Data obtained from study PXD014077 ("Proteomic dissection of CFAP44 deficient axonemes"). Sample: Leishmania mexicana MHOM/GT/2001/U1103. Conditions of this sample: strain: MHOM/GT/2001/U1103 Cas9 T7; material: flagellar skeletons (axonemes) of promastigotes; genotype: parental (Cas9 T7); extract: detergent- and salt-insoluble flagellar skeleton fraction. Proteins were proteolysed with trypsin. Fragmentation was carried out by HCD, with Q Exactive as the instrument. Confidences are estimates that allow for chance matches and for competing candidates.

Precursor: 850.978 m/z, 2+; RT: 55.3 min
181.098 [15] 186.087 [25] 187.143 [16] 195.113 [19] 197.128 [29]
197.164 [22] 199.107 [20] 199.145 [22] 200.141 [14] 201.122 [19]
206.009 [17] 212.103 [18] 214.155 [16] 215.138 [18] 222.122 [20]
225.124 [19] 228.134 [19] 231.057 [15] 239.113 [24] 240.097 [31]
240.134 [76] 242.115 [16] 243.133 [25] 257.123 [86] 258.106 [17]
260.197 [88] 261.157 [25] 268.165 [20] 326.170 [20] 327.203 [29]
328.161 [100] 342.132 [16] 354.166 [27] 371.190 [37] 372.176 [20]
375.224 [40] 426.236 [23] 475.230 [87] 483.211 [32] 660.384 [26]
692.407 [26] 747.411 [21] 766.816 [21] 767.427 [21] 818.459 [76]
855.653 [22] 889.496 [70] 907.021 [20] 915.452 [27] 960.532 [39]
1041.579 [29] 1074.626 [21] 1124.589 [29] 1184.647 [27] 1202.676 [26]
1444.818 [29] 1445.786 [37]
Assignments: 260.20 y2 | 375.22 y3 | 660.38 y6 | 818.46 y8 | 889.50 y9 | 960.53 y10 | 1202.68 y12 | 1184.65 y12-H2O | 240.13 b2-NH3 | 1124.59 b11-H2O | 354.17 internal-ELE-H2O | 371.19 internal-QEL | 372.18 internal-ELE
Likeliest peptide: KQELELAASATLADLK
Reliability: 99%
Also possible: none
Molecular formula: C74H129N19O26
Share of listed intensity explained: 33%
Bond coverage: 7 of 15
Protein: 3-oxo-5-alpha-steroid 4-dehydrogenase (LMXM_25_1770, E9AXQ9)
Location: 14-29
Protein's organism: Leishmania mexicana
Precursor neutral mass: 1699.941 Da